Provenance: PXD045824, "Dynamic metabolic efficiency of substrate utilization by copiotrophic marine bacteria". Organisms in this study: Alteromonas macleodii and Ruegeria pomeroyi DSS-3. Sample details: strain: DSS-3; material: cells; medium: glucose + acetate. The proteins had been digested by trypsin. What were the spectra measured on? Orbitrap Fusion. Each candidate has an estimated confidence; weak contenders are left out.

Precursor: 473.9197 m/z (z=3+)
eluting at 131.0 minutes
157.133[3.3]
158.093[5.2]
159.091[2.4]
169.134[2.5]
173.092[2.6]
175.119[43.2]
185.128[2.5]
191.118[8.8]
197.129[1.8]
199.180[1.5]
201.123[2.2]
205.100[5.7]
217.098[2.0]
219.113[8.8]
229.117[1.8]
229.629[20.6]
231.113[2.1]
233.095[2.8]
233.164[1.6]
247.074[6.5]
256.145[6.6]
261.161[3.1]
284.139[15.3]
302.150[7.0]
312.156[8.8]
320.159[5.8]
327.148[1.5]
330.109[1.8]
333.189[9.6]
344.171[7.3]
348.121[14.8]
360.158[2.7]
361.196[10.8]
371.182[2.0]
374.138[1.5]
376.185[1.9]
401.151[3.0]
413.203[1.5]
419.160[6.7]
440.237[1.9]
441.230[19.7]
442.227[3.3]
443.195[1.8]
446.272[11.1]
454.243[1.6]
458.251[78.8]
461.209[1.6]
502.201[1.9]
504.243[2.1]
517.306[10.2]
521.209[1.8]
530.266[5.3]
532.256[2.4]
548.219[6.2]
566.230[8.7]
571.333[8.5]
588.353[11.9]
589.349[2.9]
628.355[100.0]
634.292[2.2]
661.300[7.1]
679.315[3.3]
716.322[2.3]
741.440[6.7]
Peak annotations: 175.119: y_1, 361.196: y_2, 458.251: y_3, 229.629: y_3 2+, 571.333: y_4, 628.355: y_5, 741.440: y_6, 219.113: b_2, 320.159: b_3, 566.230: b_5, 679.315: b_6, 158.093: y_1-NH3, 344.171: y_2-NH3, 302.150: b_3-H2O, 548.219: b_5-H2O, 661.300: b_6-H2O, 191.118: a_2, 173.092: int. AT, 201.123: int. DL-CO, 205.100: int. TM-CO, 229.117: int. DL, 233.095: int. TM, 247.074: int. MD, 256.145: int. PW-CO, 284.139: int. PW, 330.109: int. TMD-H2O, 348.121: int. TMD, 360.158: int. MDL, 419.160: int. ATMD, 454.243: int. GLPW, 461.209: int. TMDL, 159.091: Imm-W
Putative peptide: FATMDLIGLPWR
Certainty: 99%
Formula: C67H102N16O16S
Precursor mass error: -0.5 ppm
Share of listed intensity explained: 76%
Bond coverage: 9 of 11
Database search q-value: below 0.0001
Protein: Proline--tRNA ligase (proS, Q5LUD3)
Protein positions: 392-403
Protein's organism: Ruegeria pomeroyi
Residues whose order the peaks leave open: F1-A2, M4-D5